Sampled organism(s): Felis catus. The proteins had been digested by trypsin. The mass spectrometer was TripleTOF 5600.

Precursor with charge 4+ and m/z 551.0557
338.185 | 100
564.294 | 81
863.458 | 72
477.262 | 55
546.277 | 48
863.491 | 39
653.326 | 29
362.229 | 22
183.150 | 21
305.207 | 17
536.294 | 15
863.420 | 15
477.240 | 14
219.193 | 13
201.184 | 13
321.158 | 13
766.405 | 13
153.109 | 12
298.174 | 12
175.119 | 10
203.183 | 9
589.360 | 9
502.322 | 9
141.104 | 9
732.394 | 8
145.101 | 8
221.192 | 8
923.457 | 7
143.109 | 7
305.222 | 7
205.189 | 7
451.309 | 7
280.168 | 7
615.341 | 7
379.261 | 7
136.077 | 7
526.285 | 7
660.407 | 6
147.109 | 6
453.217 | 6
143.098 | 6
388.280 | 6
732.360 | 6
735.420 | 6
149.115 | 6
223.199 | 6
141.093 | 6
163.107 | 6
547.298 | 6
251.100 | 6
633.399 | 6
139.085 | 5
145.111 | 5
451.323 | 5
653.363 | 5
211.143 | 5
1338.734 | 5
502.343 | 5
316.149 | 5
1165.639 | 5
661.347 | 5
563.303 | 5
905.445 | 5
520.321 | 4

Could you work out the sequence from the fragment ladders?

Since the precursor at m/z 551.0557 has charge 4+, its neutral mass is 2200.194 Da.

Stepping through the y ions from the C-terminus, beginning from water plus a proton (19.018):
y1 175.119: +156.101 = R
y2 338.185: +163.066 = Y
y3 453.217: +115.032 = D
y5 653.326: +200.109 = a gap consistent with L/I + S, or T + V
y6 766.405: +113.079 = L/I
y7 863.458: +97.053 = P
From the last y ion up to MH+: 1337.74 = a gap that this step does not resolve

With a proton (1.007) as the starting point, the b ladder from the N-terminus reads:
b1 362.229: +361.222 = G with the terminal +304.21
b2 477.262: +115.033 = D
b3 564.294: +87.032 = S
b4 661.347: +97.053 = P
b5 732.394: +71.047 = A

From b 732.394, y 863.458 and the neutral mass: 606.36 = a gap that this step does not resolve

Sequence with mass gaps: [+304.2054]-GDSPA[606.36]PL[200.109]DYR. I and L are not distinguished.

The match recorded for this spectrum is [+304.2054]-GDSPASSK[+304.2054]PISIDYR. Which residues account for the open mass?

606.36 = SSK[+304.2054] (calculated 606.364)
200.109 = SI (calculated 200.116)
Whole peptide: calculated 2200.195 Da, measured 2200.194.

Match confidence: 99%
What each peak is: 175.119 (y1) | 338.185 (y2) | 453.217 (y3) | 653.326 (y5) | 766.405 (y6) | 863.458 (y7) | 735.420 (y10 2+) | 362.229 (b1) | 477.262 (b2) | 564.294 (b3) | 661.347 (b4) | 732.394 (b5) | 1338.734 (b8) | 321.158 (y2-NH3) | 546.277 (b3-H2O) | 536.294 (a3) | 183.150 (internal-PI-CO) | 211.143 (internal-PI) | 280.168 (internal-PIS-H2O) | 298.174 (internal-PIS) | 316.149 (internal-SID) | 526.285 (internal-PISID) | 136.077 (Y immonium)